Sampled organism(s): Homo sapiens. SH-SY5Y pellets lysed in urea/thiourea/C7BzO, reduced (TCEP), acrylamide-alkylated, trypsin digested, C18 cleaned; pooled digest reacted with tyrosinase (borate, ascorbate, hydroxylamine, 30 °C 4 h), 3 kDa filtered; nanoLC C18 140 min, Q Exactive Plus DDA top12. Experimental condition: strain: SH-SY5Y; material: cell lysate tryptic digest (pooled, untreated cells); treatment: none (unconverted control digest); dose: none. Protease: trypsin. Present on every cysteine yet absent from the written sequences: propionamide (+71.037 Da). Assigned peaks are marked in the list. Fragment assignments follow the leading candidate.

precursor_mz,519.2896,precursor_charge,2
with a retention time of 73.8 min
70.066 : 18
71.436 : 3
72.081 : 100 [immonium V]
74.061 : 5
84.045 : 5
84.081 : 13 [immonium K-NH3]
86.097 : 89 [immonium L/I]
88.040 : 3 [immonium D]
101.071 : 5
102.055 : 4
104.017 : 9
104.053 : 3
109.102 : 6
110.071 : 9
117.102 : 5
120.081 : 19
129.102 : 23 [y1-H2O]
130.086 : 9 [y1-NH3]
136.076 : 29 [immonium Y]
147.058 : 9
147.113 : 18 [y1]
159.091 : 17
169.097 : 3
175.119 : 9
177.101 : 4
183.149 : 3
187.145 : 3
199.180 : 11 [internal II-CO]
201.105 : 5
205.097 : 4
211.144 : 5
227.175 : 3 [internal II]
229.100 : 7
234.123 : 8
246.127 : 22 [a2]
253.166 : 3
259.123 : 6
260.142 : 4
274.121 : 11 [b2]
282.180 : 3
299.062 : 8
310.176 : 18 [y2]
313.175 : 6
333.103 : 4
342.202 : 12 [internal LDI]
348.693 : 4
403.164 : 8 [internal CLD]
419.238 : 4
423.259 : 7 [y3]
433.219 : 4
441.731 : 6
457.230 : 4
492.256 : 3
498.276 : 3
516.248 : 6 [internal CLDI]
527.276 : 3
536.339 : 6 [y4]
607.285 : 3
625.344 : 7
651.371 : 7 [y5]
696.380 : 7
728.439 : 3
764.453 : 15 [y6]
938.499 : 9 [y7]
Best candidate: VCLDIIYK
Estimated probability: 99%
Mods: only the fixed ones; Formula: C48H80N10O13S; Calculated mass: 1036.5627 Da; Intensity explained: 62%; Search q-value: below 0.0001; Taxon: Homo sapiens; Stretches of unproven order: none